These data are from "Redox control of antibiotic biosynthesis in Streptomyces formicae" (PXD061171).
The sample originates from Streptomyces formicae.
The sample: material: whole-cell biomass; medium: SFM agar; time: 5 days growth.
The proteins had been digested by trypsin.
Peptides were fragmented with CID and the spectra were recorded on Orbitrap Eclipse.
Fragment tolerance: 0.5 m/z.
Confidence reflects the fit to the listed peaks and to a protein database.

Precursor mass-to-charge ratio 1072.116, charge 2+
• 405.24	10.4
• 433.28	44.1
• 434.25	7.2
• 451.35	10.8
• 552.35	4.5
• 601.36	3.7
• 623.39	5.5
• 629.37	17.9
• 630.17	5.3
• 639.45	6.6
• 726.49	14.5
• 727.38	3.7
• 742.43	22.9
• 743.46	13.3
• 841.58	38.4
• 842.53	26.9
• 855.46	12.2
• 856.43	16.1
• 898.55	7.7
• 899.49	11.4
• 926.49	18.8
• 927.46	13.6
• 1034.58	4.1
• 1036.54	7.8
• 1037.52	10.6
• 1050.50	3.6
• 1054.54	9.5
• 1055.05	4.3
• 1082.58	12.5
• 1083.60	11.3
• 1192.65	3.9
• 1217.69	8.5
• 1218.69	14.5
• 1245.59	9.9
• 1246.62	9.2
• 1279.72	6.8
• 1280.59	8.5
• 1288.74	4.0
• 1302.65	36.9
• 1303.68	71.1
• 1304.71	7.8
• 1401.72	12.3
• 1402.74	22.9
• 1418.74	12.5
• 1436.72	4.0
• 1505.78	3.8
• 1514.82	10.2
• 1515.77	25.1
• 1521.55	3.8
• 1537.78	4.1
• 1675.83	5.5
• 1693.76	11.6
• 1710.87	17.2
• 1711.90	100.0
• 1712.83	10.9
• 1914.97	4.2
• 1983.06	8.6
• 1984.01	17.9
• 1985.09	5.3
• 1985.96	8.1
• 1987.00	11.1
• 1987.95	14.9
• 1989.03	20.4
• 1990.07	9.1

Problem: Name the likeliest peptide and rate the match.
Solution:
1. [+304.2071]-QPVLVGYGVAESSTK[+304.2071] | near certain

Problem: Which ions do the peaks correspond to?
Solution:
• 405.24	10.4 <a1>
• 433.28	44.1 <b1>
• 434.25	7.2 <unknown>
• 451.35	10.8 <y1>
• 552.35	4.5 <y2>
• 601.36	3.7 <a3>
• 623.39	5.5 <y9(2+)>
• 629.37	17.9 <b3>
• 630.17	5.3 <b3 isotope>
• 639.45	6.6 <y3>
• 726.49	14.5 <y4>
• 727.38	3.7 <y4 isotope>
• 742.43	22.9 <b4>
• 743.46	13.3 <b4 isotope>
• 841.58	38.4 <b5>
• 842.53	26.9 <b5 isotope>
• 855.46	12.2 <y5>
• 856.43	16.1 <y14(2+)>
• 898.55	7.7 <b6>
• 899.49	11.4 <unknown>
• 926.49	18.8 <y6>
• 927.46	13.6 <y6 isotope>
• 1034.58	4.1 <unknown>
• 1036.54	7.8 <unknown>
• 1037.52	10.6 <unknown>
• 1050.50	3.6 <unknown>
• 1054.54	9.5 <unknown>
• 1055.05	4.3 <unknown>
• 1082.58	12.5 <y8>
• 1083.60	11.3 <unknown>
• 1192.65	3.9 <unknown>
• 1217.69	8.5 <b9>
• 1218.69	14.5 <unknown>
• 1245.59	9.9 <y9>
• 1246.62	9.2 <y9 isotope>
• 1279.72	6.8 <unknown>
• 1280.59	8.5 <unknown>
• 1288.74	4.0 <b10>
• 1302.65	36.9 <y10>
• 1303.68	71.1 <unknown>
• 1304.71	7.8 <unknown>
• 1401.72	12.3 <y11>
• 1402.74	22.9 <unknown>
• 1418.74	12.5 <unknown>
• 1436.72	4.0 <unknown>
• 1505.78	3.8 <unknown>
• 1514.82	10.2 <y12>
• 1515.77	25.1 <unknown>
• 1521.55	3.8 <unknown>
• 1537.78	4.1 <unknown>
• 1675.83	5.5 <b14-17>
• 1693.76	11.6 <unknown>
• 1710.87	17.2 <y14>
• 1711.90	100.0 <unknown>
• 1712.83	10.9 <unknown>
• 1914.97	4.2 <unknown>
• 1983.06	8.6 <unknown>
• 1984.01	17.9 <unknown>
• 1985.09	5.3 <unknown>
• 1985.96	8.1 <unknown>
• 1987.00	11.1 <unknown>
• 1987.95	14.9 <unknown>
• 1989.03	20.4 <unknown>
• 1990.07	9.1 <unknown>

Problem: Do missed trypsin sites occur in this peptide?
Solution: None present.

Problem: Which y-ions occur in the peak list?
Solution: y1, y2, y3, y4, y5, y6, y8, y9, y10, y11, y12 and y14.

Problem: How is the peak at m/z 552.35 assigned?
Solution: Ion: y2. m/z: 552.35. Corresponds to the last 2 residues (TK), charge 1+.

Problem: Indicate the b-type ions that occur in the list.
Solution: b1, b3, b4, b5, b6, b9 and b10.